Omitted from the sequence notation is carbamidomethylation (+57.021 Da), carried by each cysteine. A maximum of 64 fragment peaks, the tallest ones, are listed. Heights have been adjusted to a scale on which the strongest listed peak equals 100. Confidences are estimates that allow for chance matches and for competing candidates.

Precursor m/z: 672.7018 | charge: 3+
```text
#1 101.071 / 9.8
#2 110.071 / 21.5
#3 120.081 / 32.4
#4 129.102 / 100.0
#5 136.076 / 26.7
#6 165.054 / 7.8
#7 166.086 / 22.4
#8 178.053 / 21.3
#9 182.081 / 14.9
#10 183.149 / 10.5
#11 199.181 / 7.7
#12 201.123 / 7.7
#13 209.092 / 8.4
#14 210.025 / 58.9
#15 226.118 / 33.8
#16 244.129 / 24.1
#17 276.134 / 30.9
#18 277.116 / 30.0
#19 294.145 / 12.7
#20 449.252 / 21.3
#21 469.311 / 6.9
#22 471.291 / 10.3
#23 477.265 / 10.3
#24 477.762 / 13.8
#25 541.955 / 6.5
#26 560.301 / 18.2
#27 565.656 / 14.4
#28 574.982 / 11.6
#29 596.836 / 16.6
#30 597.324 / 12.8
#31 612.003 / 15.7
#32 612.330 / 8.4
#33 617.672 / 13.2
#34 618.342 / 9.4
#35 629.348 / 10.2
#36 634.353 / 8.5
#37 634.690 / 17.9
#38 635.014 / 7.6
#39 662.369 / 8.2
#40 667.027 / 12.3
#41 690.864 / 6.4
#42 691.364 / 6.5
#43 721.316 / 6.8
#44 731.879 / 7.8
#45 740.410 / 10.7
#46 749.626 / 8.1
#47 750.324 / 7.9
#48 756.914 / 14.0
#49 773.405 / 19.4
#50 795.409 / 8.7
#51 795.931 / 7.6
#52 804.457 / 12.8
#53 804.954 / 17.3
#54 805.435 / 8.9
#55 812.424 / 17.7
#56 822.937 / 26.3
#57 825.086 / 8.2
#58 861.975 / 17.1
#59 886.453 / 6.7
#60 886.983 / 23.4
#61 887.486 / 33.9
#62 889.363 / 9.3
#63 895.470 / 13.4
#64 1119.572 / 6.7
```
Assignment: DKKVSAQEVRKENPLQF [99%]
Formula: C88H146N26O28
Explained intensity: 39%
Bond coverage: 9 of 16
Protein: Ezrin (EZR, P15311)
Protein positions: 62-78
Organism: Homo sapiens
Marked peaks: 101.071 is imm. Q; 120.081 is imm. F; 166.086 is y1; 226.118 is b2-H2O; 244.129 is b2; 276.134 is y2-H2O; 277.116 is y2-NH3; 294.145 is y2; 471.291 is b4; 612.330 is b6-NH3; 634.353 is y16+++; 634.690 is y16+++ iso1; 667.027 is precursor-NH3+++; 756.914 is b13++; 773.405 is y13++; 805.435 is b14++; 822.937 is y14++; 861.975 is b15++; 886.453 is b8; 886.983 is y15++; 887.486 is y15++ iso1

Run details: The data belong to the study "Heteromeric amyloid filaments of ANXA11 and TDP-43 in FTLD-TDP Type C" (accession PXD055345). Sample: Homo sapiens. Sample conditions: material: prefrontal cortex, sarkosyl-insoluble filament extract; clinical group: FTLD-TDP type C; extract: sarkosyl-insoluble, chymotrypsin digest; fraction: 3. The protease here was chymotrypsin. Mass spectrometer: Q Exactive Plus. Fragmentation method: HCD.